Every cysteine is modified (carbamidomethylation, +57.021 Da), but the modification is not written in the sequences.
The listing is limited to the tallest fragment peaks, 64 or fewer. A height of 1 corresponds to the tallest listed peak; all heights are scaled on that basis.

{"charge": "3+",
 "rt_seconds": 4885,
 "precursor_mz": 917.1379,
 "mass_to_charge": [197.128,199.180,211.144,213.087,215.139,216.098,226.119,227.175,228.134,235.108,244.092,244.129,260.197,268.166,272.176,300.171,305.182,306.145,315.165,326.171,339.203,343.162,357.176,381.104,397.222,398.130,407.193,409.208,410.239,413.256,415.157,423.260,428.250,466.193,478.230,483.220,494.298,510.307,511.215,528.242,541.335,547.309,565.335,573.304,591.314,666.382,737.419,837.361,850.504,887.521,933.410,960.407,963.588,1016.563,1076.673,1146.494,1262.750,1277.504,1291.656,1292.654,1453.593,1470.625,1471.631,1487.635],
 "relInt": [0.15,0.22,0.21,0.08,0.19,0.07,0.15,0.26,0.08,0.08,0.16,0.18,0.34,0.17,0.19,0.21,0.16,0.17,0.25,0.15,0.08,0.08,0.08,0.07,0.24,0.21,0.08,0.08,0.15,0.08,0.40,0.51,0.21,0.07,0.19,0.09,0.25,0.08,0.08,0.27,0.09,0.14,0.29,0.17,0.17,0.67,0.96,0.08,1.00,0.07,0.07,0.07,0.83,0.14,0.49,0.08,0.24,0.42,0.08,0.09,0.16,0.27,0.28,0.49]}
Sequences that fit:
1) GNNEIGSNFNDDPLWLILATAAYIK (confident, 99%)
Mods: none
Elemental formula: C125H189N31O39
Protein match: Glycosyltransferase 36 (Cthe_0275, A3DC35)
Residues: 405-429
Protein's organism: Acetivibrio thermocellus
Precursor neutral mass: 2748.392 Da
Order taken from the database: G1-E4, G6-F9, N10-D12, P13-L14, I24-K25
Identified fragments: [(199.18, "internal-LI-28"), (211.14, "internal-PL"), (213.09, "internal-DP"), (216.10, "internal-NE-28"), (226.12, "internal-ATA-18"), (227.18, "internal-LI"), (235.11, "internal-AY"), (244.09, "internal-NE"), (244.13, "internal-ATA"), (260.20, "y_2"), (272.18, "internal-LW-28"), (300.17, "internal-LW"), (306.15, "internal-AAY"), (315.17, "internal-ATAA"), (326.17, "internal-DPL"), (357.18, "internal-NEI"), (397.22, "internal-PLW"), (398.13, "b_4-17"), (407.19, "internal-TAAY"), (413.26, "internal-LWL"), (415.16, "b_4"), (423.26, "y_3"), (494.30, "y_4"), (510.31, "internal-PLWL"), (511.22, "b_5-17"), (528.24, "b_5"), (565.34, "y_5"), (666.38, "y_6"), (737.42, "y_7"), (850.50, "y_8"), (933.41, "b_9"), (963.59, "y_9"), (1076.67, "y_10"), (1262.75, "y_11"), (1277.50, "b_12"), (1470.63, "b_14-17"), (1471.63, "b_14-17 M+1"), (1487.64, "b_14")]

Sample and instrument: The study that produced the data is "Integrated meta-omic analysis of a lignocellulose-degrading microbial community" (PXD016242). Experimental condition: organism: SEM1b microbial consortium (Ruminiclostridium thermocellum, Coprothermobacter proteolyticus, Methanothermobacter thermautotrophicus and others); material: cells from culture; medium: spruce cellulose medium; time: 23 h. The sample was digested using trypsin. Mass spectrometer: Q Exactive. Fragmentation method: HCD.